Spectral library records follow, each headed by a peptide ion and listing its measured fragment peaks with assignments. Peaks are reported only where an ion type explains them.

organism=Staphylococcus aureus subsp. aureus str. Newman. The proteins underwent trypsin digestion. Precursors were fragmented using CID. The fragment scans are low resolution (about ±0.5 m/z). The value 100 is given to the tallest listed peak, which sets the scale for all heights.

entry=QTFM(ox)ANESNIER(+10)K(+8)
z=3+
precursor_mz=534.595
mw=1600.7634
mz = 321.3; rel = 18; id = y_2 | mz = 382.7; rel = 41; id = y_6^2 | mz = 450.3; rel = 18; id = y_3 | mz = 504.4; rel = 40; id = y_8^2 | mz = 539.8; rel = 35; id = y_9^2 | mz = 613.2; rel = 72; id = y_10^2 | mz = 677.5; rel = 22; id = y_5 | mz = 687.0; rel = 100; id = y_11^2 |
mz = 724.4; rel = 23; id = b_12^2 | mz = 820.4; rel = 22; id = b_7-H2O
ID confidence: confident

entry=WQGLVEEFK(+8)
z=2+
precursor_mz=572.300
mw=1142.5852
mz = 298.1; rel = 17; id = b_2-NH3 | mz = 302.2; rel = 5; id = y_2 | mz = 315.1; rel = 20; id = b_2 | mz = 372.2; rel = 2; id = b_3 | mz = 431.2; rel = 3; id = y_3 | mz = 485.3; rel = 4; id = b_4 | mz = 560.3; rel = 8; id = y_4 | mz = 563.6; rel = 16; id = prec-H2O^2 |
mz = 659.5; rel = 11; id = y_5 | mz = 772.6; rel = 5; id = y_6 | mz = 825.4; rel = 4; id = b_7-NH3 | mz = 829.5; rel = 100; id = y_7 | mz = 830.5; rel = 2; id = y_7 isotope | mz = 842.5; rel = 5; id = b_7 | mz = 940.5; rel = 9; id = y_8-NH3 | mz = 957.6; rel = 5; id = y_8 |
mz = 972.6; rel = 2; id = b_8-NH3
ID confidence: confident

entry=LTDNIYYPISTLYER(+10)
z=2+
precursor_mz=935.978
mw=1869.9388
mz = 540.3; rel = 7; id = b_5-NH3 | mz = 557.3; rel = 9; id = b_5 | mz = 590.4; rel = 4; id = y_4 | mz = 702.3; rel = 5; id = b_6-H2O | mz = 703.4; rel = 10; id = b_6-NH3 | mz = 720.4; rel = 11; id = b_6 | mz = 778.5; rel = 10; id = y_6 | mz = 866.5; rel = 18; id = b_7-NH3 |
mz = 883.5; rel = 16; id = b_7 | mz = 891.6; rel = 4; id = y_7 | mz = 988.6; rel = 100; id = y_8 | mz = 1151.7; rel = 63; id = y_9 | mz = 1314.8; rel = 66; id = y_10 | mz = 1427.8; rel = 6; id = y_11
ID confidence: confident

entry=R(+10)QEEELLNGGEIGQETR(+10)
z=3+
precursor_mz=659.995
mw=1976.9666
mz = 454.7; rel = 14; id = b_7^2 | mz = 479.1; rel = 16; id = y_9^2 | mz = 540.4; rel = 12; id = b_9^2 | mz = 543.3; rel = 16; id = y_4 | mz = 600.3; rel = 100; id = y_5 | mz = 633.2; rel = 51; id = b_11^2 | mz = 681.0; rel = 25; id = b_12-H2O^2 | mz = 682.3; rel = 14; id = b_5 |
mz = 689.8; rel = 38; id = b_12^2 | mz = 713.4; rel = 40; id = y_6 | mz = 718.4; rel = 12; id = b_13^2 | mz = 795.4; rel = 33; id = b_6 | mz = 846.9; rel = 20; id = b_15^2 | mz = 897.6; rel = 15; id = b_16^2 or y_16-H2O^2 | mz = 908.5; rel = 34; id = b_7 | mz = 956.5; rel = 13; id = y_9 |
mz = 1265.7; rel = 14; id = b_11
ID confidence: confident